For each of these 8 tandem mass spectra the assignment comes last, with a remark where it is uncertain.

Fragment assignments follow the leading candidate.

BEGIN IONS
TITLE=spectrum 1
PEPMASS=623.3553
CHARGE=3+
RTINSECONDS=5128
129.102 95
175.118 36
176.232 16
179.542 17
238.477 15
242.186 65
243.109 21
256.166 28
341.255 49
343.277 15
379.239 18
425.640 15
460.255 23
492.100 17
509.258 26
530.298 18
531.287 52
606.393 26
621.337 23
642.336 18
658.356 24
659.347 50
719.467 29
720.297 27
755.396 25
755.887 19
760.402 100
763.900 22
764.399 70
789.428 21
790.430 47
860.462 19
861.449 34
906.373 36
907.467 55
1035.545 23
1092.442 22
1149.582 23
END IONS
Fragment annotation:
- y1 +R, 175.118
- y3 +LD[+57.0215], 460.255
- y4 +A, 531.287
- y5 +Q, 659.347
- y6 +T, 760.402
- y7 +F, 907.467
- y9 +NQ, 1149.582
- y13++, 764.399
- b2 +LK, 242.186
- b3 +V, 341.255
- b6 +PPA, 606.393
- b7 +I, 719.467
- y8-H2O++, 509.258
- y13-H2O++, 755.396
- y13-NH3++, 755.887
- internal NQ, 243.109
- internal PPAINQ, 621.337
Sequence: LKVPPAINQFTQALD[+57.0215]R
How sure: moderate
Neutral mass: 1867.044 Da

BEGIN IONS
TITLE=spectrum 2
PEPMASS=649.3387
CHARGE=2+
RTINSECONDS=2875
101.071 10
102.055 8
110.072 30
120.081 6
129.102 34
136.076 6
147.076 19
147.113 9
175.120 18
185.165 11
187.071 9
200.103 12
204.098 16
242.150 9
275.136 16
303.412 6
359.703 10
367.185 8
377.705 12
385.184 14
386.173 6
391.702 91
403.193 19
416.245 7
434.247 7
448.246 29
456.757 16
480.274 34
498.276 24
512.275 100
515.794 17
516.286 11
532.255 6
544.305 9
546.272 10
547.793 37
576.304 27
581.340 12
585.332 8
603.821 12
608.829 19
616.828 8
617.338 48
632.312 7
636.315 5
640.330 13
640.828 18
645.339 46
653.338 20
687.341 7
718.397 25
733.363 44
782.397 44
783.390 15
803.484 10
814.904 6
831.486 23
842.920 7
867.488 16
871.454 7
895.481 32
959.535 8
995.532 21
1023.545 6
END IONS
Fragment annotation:
- y1 +Q, 147.076
- y2 +G, 204.098
- y3 +A, 275.136
- y4 +Q, 403.193
- y6 +HI, 653.338
- b4, 546.272
- b5 +V, 645.339
- b6 +H, 782.397
- b6++, 391.702
- b7 +I, 895.481
- b7++, 448.246
- b8 +Q, 1023.545
- b8++, 512.275
- b9++ +A, 547.793
- b10++ +G, 576.304
- y2-NH3, 187.071
- y4-H2O, 385.184
- y6-NH3, 636.315
- b5-CH4SO, 581.340
- b6-CH4SO, 718.397
- b7-CH4SO, 831.486
- a7, 867.488
- prec-CH4SO++, 617.338
- prec-H2O++, 640.330
- prec-NH3++, 640.828
- internal QA, 200.103
- internal IQ, 242.150
- immonium Q, 101.071
- immonium E, 102.055
- immonium H, 110.072
Sequence: M[+15.9949]REIVHIQAGQ
How sure: low
Competing matches: M[+15.9949]REIVHLQAGQ (low)
The sequence fits with Ile and with Leu.
Neutral mass: 1296.663 Da

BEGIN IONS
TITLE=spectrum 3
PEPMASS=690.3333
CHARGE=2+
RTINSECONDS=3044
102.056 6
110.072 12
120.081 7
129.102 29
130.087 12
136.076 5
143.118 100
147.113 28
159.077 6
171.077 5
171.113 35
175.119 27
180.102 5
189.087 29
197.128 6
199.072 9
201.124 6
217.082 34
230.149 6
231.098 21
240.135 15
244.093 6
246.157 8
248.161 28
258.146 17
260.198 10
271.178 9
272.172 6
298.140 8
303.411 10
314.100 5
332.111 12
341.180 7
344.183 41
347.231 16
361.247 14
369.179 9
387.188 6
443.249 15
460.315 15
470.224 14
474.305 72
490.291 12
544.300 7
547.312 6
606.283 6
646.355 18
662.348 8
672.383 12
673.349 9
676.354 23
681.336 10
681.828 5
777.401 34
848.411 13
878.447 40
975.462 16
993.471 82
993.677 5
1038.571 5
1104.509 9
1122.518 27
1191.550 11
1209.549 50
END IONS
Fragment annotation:
- y1 +K, 147.113
- y2 +L, 260.198
- y3 +T, 361.247
- y4 +E[+57.0215], 547.312
- y5 +E, 676.354
- y6 +T, 777.401
- y7 +T, 878.447
- y8 +D, 993.471
- y9 +E, 1122.518
- y10 +S, 1209.549
- b2 +GL, 171.113
- b3 +S, 258.146
- b4 +E, 387.188
- y1-H2O, 129.102
- y1-NH3, 130.087
- y8-H2O, 975.462
- y9-H2O, 1104.509
- y10-H2O, 1191.550
- b3-H2O, 240.135
- b4-H2O, 369.179
- a2, 143.118
- a3, 230.149
- internal SE-CO, 189.087
- internal SE-H2O, 199.072
- internal LS, 201.124
- internal SE, 217.082
- internal TE, 231.098
- internal SED-H2O, 314.100
- internal SED, 332.111
- immonium E, 102.056
Sequence: GLSEDTTEE[+57.0215]TLK
How sure: low
Competing matches: GLSEDTTE[+57.0215]ETLK (very low)
Positional isomers that this scan does not fully resolve.
Neutral mass: 1378.652 Da

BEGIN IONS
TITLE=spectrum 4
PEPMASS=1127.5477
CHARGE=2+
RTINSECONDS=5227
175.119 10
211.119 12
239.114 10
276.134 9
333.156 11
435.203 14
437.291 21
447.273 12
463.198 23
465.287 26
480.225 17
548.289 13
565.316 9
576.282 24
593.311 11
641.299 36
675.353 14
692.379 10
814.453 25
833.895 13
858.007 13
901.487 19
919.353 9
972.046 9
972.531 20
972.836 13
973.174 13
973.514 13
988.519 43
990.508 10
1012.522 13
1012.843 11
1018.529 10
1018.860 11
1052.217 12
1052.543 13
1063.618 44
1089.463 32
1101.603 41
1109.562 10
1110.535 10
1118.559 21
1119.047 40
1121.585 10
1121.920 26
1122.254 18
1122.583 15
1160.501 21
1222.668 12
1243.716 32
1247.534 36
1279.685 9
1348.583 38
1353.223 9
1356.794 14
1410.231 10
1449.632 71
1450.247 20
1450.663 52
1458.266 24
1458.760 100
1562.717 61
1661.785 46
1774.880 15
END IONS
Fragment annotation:
- y1 +R, 175.119
- y5, 641.299
- y7 +M[+31.9898]D, 919.353
- y9 +GI, 1089.463
- y10 +A, 1160.501
- y11 +S, 1247.534
- y12 +T, 1348.583
- y13 +T, 1449.632
- y14 +L, 1562.717
- y15 +V, 1661.785
- y16 +I, 1774.880
- b2 +QF, 276.134
- b3 +G, 333.156
- b4 +F, 480.225
- b5 +I, 593.311
- b6 +V, 692.379
- b4-NH3, 463.198
- b5-NH3, 576.282
- b6-NH3, 675.353
- a5, 565.316
Sequence: QFGFIVLTTSAGIM[+31.9898]DHEEAR
How sure: high
Mass error: +3.2 ppm
Share of listed intensity explained: 36%
Neutral mass: 2253.081 Da
Order taken from the database: Q1-F2, G12-I13, M14-D15, H16-A19

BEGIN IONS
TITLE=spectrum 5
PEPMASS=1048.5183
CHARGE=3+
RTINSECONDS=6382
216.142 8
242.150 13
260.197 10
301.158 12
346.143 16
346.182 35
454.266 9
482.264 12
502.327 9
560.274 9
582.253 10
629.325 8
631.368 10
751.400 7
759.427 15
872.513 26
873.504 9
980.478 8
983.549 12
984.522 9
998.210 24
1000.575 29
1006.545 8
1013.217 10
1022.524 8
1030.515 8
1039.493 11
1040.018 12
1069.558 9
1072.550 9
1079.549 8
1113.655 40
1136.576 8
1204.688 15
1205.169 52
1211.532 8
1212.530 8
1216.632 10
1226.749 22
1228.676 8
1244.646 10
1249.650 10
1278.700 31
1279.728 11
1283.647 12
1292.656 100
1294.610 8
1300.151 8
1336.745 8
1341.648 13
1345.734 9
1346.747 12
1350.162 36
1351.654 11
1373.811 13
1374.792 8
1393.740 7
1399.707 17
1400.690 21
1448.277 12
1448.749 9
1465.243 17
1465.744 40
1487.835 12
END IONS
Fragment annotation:
- y2 +LK, 260.197
- y4 +EL, 502.327
- y5 +E, 631.368
- y6 +Q, 759.427
- y7 +L, 872.513
- y8 +Q, 1000.575
- y9 +L, 1113.655
- y10 +L, 1226.749
- y11 +F, 1373.811
- y12 +N, 1487.835
- y16++, 1022.524
- y18++ +EV, 1136.576
- y21++ +PSQ, 1292.656
- y22++ +D, 1350.162
- y23++ +V, 1399.707
- y24++ +M, 1465.243
- b3 +TLM, 346.182
- b5 +VD, 560.274
- y8-NH3, 983.549
- y21-H2O++, 1283.647
- y22-NH3++, 1341.648
- internal LQ, 242.150
- internal MVD, 346.143
- y24++ iso1, 1465.744
Sequence: TLMVDPSQEVQENYNFLLQLQEELLK plus a sodium ion in place of a proton (+21.982 Da), site not determined
How sure: high
Neutral mass: 3142.533 Da

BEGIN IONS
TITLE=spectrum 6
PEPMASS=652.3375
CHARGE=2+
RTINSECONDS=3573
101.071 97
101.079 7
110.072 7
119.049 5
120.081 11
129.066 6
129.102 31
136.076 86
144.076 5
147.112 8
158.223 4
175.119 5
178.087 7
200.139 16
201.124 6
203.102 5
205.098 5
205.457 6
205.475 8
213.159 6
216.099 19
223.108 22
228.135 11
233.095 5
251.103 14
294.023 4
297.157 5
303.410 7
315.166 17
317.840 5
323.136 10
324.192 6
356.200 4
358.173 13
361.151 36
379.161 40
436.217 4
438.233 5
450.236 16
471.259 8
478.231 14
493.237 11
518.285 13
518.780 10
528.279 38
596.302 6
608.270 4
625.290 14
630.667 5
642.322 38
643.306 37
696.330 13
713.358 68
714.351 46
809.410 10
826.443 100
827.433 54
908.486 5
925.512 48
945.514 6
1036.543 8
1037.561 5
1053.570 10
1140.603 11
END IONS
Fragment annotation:
- y1 +K, 147.112
- y3 +D[-18.0106]N, 358.173
- y4 +L, 471.259
- y5 +G, 528.279
- y6 +N, 642.322
- y7 +A, 713.358
- y8 +L, 826.443
- y9 +V, 925.512
- y10 +Q, 1053.570
- y11 +S, 1140.603
- b2 +YS, 251.103
- b3 +Q, 379.161
- b4 +V, 478.231
- y1-H2O, 129.102
- y6-NH3, 625.290
- y7-NH3, 696.330
- y8-NH3, 809.410
- y9-NH3, 908.486
- y10-NH3, 1036.543
- y10-H2O++, 518.285
- y10-NH3++, 518.780
- b2-H2O, 233.095
- b3-H2O, 361.151
- a2, 223.108
- a4, 450.236
- internal QV-CO, 200.139
- internal VL, 213.159
- internal SQ, 216.099
- internal QV, 228.135
- internal SQV-H2O, 297.157
- internal SQV, 315.166
- immonium Q, 101.071
- immonium Y, 136.076
Sequence: YSQVLANGLD[-18.0106]NK
How sure: high
Mass error: +2.8 ppm
Share of listed intensity explained: 74%
Neutral mass: 1302.660 Da
Order taken from the database: D10-N11

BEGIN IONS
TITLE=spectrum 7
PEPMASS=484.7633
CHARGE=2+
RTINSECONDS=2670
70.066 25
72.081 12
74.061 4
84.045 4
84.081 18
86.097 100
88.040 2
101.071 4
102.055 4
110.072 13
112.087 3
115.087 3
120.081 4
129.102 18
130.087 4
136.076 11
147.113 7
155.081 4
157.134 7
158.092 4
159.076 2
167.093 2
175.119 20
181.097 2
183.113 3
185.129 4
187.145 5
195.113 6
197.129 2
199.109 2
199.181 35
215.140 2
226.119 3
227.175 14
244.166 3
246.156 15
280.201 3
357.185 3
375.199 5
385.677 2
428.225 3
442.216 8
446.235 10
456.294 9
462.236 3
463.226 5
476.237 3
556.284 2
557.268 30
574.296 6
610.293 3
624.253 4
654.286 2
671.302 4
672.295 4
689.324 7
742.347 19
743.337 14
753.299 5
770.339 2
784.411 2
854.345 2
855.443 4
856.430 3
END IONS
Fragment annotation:
- y1 +R, 175.119
- y2 +A, 246.156
- y3 +E, 375.199
- y4 +A, 446.235
- y5 +Q, 574.296
- y6 +D[-18.0106], 671.302
- y7 +A, 742.347
- y8 +L, 855.443
- y8++, 428.225
- b2 +LL, 227.175
- y1-NH3, 158.092
- y3-H2O, 357.185
- y5-H2O, 556.284
- y5-NH3, 557.268
- y6-NH3, 654.286
- b3-H2O, 280.201
- a2, 199.181
- internal LA-CO, 157.134
- internal LA, 185.129
- immonium E-H2O, 84.045
- immonium L/I, 86.097
- immonium Q, 101.071
- immonium E, 102.055
- immonium R-NH3, 112.087
Sequence: LLAD[-18.0106]QAEAR
How sure: low
Neutral mass: 967.512 Da

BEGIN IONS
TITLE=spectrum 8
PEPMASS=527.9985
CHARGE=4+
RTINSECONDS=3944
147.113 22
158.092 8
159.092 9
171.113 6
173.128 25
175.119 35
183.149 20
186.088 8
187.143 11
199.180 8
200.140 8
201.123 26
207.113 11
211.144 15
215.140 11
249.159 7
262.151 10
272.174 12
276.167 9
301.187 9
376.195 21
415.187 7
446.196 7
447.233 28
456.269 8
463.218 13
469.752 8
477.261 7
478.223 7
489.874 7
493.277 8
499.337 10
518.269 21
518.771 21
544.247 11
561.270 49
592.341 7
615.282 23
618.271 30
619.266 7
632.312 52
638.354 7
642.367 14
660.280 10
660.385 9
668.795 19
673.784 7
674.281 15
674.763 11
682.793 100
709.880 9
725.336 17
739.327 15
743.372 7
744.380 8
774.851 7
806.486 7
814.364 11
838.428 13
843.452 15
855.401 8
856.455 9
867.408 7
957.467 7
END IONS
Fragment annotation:
- y1 +R, 175.119
- y2 +S, 262.151
- y3 +N, 376.195
- y4 +A, 447.233
- y5 +N, 561.270
- y6 +A, 632.312
- b5, 642.367
- b10++, 618.271
- b11++ +E, 682.793
- b12++ +I, 739.327
- b13++ +A, 774.851
- b15++ +NA, 867.408
- y1-NH3, 158.092
- y5-NH3, 544.247
- y6-NH3, 615.282
- b2-NH3, 211.144
- b11-H2O++, 673.784
- b11-NH3++, 674.281
- internal AN, 186.088
- immonium W, 159.092
Sequence: KVWLDPNETNEIANANSR + a calcium ion in place of two protons (+37.947 Da) (site open)
How sure: high
Neutral mass: 2107.965 Da

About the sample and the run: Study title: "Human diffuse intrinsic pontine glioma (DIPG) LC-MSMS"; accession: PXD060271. Sampled organism(s): Homo sapiens. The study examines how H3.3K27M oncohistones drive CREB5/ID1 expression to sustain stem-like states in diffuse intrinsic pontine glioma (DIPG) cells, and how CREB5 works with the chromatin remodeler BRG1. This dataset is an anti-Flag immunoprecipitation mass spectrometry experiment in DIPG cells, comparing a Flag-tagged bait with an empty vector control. Whole cell lysates pulled down with anti-Flag affinity gel; eluates run on SDS-PAGE, Coomassie-stained, all bands excised and in-gel digested; LC-MS/MS on Q Exactive HF; proteins searched against human UniProt at 1% FDR. Proteins were proteolysed with trypsin. Setup: Q Exactive HF, HCD.